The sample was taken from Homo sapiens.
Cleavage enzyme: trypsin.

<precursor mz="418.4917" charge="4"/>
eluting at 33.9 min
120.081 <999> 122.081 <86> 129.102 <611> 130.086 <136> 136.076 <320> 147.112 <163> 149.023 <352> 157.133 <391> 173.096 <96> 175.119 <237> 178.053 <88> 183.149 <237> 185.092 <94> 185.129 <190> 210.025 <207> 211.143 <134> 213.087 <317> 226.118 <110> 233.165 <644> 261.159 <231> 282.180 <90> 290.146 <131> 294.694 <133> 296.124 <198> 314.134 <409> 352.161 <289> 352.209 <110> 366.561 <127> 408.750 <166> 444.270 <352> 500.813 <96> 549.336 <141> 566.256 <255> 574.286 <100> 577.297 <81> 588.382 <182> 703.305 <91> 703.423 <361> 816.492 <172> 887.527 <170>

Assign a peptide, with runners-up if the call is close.
1) LFPDTPLALDANKKK, probability 99%

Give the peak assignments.
120.081 immonium F, 129.102 y1-H2O+, 130.086 y1-NH3+, 147.112 y1+, 157.133 int(LA-CO), 183.149 int(PL-CO), 185.092 int(PD-CO), 185.129 int(LA), 211.143 int(PL), 213.087 int(PD), 233.165 a2+, 261.159 b2+, 282.180 int(PLA), 294.694 y5++, 296.124 int(PDT-H2O), 314.134 int(PDT), 352.209 y6++, 366.561 y10+++, 408.750 y7++, 444.270 y8++, 500.813 y9++, 549.336 y10++, 574.286 b5+, 588.382 y5+, 816.492 y7+, 887.527 y8+